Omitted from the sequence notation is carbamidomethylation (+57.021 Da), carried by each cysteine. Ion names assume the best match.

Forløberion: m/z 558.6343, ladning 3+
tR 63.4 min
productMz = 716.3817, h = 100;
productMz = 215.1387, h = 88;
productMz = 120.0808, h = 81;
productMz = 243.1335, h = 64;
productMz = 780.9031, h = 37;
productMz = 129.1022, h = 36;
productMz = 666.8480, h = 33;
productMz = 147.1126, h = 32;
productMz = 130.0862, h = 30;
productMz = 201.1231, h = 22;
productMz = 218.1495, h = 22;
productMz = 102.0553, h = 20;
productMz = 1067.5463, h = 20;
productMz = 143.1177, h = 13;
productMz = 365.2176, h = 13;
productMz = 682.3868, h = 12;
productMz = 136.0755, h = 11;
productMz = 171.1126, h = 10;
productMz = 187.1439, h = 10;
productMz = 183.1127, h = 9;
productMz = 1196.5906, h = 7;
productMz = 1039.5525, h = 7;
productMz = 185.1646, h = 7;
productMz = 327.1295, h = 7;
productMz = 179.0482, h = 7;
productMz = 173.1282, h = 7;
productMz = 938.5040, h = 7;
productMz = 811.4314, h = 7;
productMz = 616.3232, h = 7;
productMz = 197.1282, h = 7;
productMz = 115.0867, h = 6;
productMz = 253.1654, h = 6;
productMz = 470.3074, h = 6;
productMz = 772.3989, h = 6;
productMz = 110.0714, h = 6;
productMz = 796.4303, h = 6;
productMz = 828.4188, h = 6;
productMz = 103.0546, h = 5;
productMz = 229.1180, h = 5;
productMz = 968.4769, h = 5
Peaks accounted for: imm E (102.0553); imm F (120.0808); y_1-H2O (129.1022); y_1-NH3 (130.0862); y_1 (147.1126); y_3++ (183.1127); y_2-NH3 (201.1231); a_2 (215.1387); y_2 (218.1495); int. EV (229.1180); b_2 (243.1335); int. PDN (327.1295); y_3 (365.2176); int. VTLR (470.3074); y_11++ (616.3232); y_12++ (666.8480); y_13++ (716.3817); y_14++ (780.9031)
Shortlist:
  IEVTLRPDNAAEFAK (99%)
Formula: C74H120N20O24 | Theoretical neutral mass: 1672.8784 Da | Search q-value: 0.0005

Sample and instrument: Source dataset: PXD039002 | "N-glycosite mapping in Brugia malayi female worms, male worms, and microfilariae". The sample analysed here came from Brugia malayi. Experimental condition: material: microfilariae; time: microfilariae; treatment: PNGase F deglycosylation in 18O water; extract: total tryptic peptides (no enrichment). Digestion of the proteins employed trypsin. Run on Q Exactive, fragmented with HCD.